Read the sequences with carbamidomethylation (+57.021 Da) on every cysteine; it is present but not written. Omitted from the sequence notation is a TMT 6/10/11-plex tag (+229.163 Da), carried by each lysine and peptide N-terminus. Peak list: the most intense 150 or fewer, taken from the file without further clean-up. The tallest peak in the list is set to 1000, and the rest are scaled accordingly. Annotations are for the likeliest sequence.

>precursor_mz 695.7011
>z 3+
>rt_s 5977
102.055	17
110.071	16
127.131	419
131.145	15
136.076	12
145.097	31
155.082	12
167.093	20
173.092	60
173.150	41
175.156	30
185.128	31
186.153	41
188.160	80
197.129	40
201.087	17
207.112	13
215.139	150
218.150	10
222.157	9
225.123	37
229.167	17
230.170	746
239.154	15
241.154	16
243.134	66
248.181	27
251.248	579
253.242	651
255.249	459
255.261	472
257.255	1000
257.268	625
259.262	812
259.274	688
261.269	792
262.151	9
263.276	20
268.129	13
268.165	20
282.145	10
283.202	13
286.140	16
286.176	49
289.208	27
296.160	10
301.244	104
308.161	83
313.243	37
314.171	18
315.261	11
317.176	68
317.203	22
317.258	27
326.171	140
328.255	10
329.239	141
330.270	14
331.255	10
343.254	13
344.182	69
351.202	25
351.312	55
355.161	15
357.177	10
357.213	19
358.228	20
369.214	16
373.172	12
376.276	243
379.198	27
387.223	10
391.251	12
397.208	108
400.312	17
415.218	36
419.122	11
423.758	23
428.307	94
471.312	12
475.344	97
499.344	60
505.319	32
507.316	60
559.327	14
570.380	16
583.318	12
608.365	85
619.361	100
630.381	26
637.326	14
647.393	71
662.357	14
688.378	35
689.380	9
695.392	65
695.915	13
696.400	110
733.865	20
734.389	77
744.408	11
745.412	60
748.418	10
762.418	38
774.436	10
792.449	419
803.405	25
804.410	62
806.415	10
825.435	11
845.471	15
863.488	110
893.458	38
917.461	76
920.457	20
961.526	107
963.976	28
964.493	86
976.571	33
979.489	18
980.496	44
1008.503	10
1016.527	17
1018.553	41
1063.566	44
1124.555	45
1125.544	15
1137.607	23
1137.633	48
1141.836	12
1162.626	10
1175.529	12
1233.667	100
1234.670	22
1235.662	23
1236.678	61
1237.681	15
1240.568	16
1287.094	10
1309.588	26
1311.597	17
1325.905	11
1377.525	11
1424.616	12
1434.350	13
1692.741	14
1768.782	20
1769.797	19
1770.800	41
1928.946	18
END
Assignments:
mz,ion
376.276,y1 +K
505.319,y2 +E
619.361,y3 +N
734.389,y4 +D
920.457,y5 +W
1124.555,y7 +GF
317.203,b1 +S
423.758,b4++ +GKD
961.526,b5 +D
1018.553,b6 +G
583.318,b7++ +F
733.865,b9++ +WD
289.208,a1
102.055,immonium E
230.170,intact tag
127.131,tag reporter
131.145,tag reporter
Best hit: SGKDDGFWDNEK (confidence 90%)
Elemental formula: C84[13C]12H144N19[15N]3O29
Cleavages seen: 9 of 11
Taxon: Mytilus galloprovincialis
Measured neutral mass: 2084.081 Da
Residues the ladder does not order: G2-D4

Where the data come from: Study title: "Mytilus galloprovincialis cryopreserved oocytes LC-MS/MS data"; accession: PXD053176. The sample derives from Mytilus galloprovincialis. Recorded for this sample: material: oocytes; multiplexed conditions: seawater control, DMSO 1.5 M, ethylene glycol 1.5 M, each cryoprotectant with flash freezing or monitored slow freezing; fraction: 4. The peptides result from digestion with trypsin. The peptides were measured on LTQ Orbitrap Elite.